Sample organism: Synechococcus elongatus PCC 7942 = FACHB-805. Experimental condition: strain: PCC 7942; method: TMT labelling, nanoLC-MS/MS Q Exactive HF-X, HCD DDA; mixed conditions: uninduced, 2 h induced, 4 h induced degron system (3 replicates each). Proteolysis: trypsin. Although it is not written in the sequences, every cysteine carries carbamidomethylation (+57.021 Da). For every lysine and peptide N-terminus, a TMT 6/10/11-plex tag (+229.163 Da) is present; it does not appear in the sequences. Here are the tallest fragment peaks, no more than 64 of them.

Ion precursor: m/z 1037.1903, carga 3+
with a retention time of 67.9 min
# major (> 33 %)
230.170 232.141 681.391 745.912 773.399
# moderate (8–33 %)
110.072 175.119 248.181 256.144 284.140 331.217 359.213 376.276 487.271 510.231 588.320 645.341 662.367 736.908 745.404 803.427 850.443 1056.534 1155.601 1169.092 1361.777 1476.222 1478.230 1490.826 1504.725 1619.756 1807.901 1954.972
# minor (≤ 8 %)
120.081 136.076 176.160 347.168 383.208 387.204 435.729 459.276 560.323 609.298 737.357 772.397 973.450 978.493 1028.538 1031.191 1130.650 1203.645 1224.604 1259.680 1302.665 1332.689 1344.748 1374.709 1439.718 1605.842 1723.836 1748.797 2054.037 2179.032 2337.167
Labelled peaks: 175.119 (y1 +R), 232.141 (y2 +G), 347.168 (y3 +D), 510.231 (y4 +Y), 609.298 (y5 +V), 737.357 (y6 +Q), 850.443 (y7 +I), 1361.777 (y10 +PGK), 681.391 (y10²⁺), 1490.826 (y11 +E), 745.912 (y11²⁺), 1605.842 (y12 +D), 803.427 (y12²⁺), 1807.901 (y14 +SD), 1954.972 (y15 +F), 2054.037 (y16 +V), 2337.167 (y18 +PW), 1169.092 (y18²⁺), 359.213 (b1 +E), 487.271 (b2 +Q), 588.320 (b3 +T), 645.341 (b4 +G), 773.399 (b5 +Q), 1056.534 (b7 +PW), 1155.601 (b8 +V), 1302.665 (b9 +F), 1504.725 (b11 +SD), 1619.756 (b12 +D), 1748.797 (b13 +E), 1439.718 (b21²⁺), 1344.748 (y10-NH3), 736.908 (y11-H2O²⁺), 1224.604 (y19-NH3²⁺), 331.217 (a1), 459.276 (a2), 560.323 (a3), 745.404 (a5), 1028.538 (a7), 1031.191 (parent-H2O³⁺), 256.144 (int PW-CO), 284.140 (int PW), 383.208 (int PWV), 120.081 (imm. F), 136.076 (imm. Y), 230.170 (intact tag)
Likeliest peptide: EQTGQPWVFSDDEPGKIQVYDGR (prob. 0.99)
Mass error: -2.2 ppm; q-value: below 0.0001